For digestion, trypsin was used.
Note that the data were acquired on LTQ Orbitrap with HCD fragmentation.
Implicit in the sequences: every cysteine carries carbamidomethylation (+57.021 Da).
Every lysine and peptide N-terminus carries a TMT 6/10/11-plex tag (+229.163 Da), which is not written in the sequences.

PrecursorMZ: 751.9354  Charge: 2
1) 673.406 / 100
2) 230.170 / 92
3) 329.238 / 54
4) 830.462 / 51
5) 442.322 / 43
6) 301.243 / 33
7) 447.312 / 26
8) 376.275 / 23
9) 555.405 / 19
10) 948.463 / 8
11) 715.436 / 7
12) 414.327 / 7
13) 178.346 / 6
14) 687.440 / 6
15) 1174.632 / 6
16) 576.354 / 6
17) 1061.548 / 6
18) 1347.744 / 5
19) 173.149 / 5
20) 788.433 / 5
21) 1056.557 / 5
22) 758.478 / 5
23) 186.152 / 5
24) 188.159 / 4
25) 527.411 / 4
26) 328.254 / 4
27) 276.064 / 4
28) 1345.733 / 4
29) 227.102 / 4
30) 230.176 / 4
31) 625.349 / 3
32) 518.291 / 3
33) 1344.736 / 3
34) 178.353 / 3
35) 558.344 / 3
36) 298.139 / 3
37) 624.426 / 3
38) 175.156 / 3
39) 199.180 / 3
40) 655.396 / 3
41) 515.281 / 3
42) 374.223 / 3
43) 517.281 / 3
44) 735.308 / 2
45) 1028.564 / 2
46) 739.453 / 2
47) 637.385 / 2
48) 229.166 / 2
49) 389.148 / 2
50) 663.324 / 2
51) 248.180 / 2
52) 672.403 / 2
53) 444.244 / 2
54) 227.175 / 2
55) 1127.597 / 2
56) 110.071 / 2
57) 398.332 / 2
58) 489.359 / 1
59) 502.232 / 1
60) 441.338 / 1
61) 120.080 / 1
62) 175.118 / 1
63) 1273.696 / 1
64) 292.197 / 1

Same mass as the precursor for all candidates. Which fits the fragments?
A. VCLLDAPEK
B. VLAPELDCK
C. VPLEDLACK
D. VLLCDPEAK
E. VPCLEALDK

The answer is D.

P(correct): 99%
Explained peaks: 199.180 [LL-CO internal] | 227.102 [PE internal] | 227.175 [LL internal] | 230.170 [intact tag] | 276.064 [CD internal] | 298.139 [PEA internal] | 301.243 [a(1)] | 329.238 [b(1)] | 376.275 [y(1)] | 389.148 [LCD internal] | 414.327 [a(2)] | 442.322 [b(2)] | 447.312 [y(2)] | 502.232 [LLCD internal] | 527.411 [a(3)] | 555.405 [b(3)] | 558.344 [y(3)-H2O] | 576.354 [y(3)] | 655.396 [y(4)-H2O] | 673.406 [y(4)] | 687.440 [a(4)] | 715.436 [b(4)] | 788.433 [y(5)] | 830.462 [b(5)] | 948.463 [y(6)] | 1028.564 [a(7)] | 1056.557 [b(7)] | 1061.548 [y(7)] | 1127.597 [b(8)] | 1174.632 [y(8)]